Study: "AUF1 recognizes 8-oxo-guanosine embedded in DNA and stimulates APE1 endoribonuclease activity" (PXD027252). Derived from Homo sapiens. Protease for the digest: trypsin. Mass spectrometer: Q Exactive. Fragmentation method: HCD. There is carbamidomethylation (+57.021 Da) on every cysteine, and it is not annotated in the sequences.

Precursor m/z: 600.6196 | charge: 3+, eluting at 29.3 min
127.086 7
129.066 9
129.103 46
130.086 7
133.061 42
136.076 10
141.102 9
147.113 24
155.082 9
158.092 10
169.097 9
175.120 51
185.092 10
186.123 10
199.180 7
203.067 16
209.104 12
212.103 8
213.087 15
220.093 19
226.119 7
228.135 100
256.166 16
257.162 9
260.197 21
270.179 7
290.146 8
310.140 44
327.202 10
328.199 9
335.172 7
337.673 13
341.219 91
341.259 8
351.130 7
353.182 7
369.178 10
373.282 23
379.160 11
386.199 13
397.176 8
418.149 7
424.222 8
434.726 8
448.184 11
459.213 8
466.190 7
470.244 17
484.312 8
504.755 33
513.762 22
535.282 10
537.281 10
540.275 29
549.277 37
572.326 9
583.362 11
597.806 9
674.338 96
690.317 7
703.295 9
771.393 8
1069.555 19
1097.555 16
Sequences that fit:
#1 HARPPDPPASAPPDSSSN | 99%
Modifications: none | Formula: C75H114N24O28 | Error: +7.5 ppm | Intensity explained: 42% | Bond coverage: 10 of 17 | Protein match: Cdc42-interacting protein 4 (TRIP10, Q15642) | Residues: 486-503 | Protein's organism: Homo sapiens | Neutral mass: 1798.837 Da | Peptide ends: one end was not made by the enzyme
Explained peaks: 674.338 [b6] | 310.140 [int PPD] | 133.061 [y1] | 549.277 [b11^2] | 504.755 [b10-H2O^2] | 540.275 [b11-H2O^2] | 513.762 [b10^2] | 1069.555 [a11] | 220.093 [y2] | 470.244 [b9^2] | 203.067 [y2-NH3] | 1097.555 [b11] | 337.673 [b6^2] | 386.199 [b7^2] | 209.104 [b2] | 703.295 [y7] | 597.806 [b12^2] | 771.393 [b7] | 424.222 [int PPASA] | 397.176 [int PPDS] | 434.726 [b8^2] | 353.182 [int PPAS]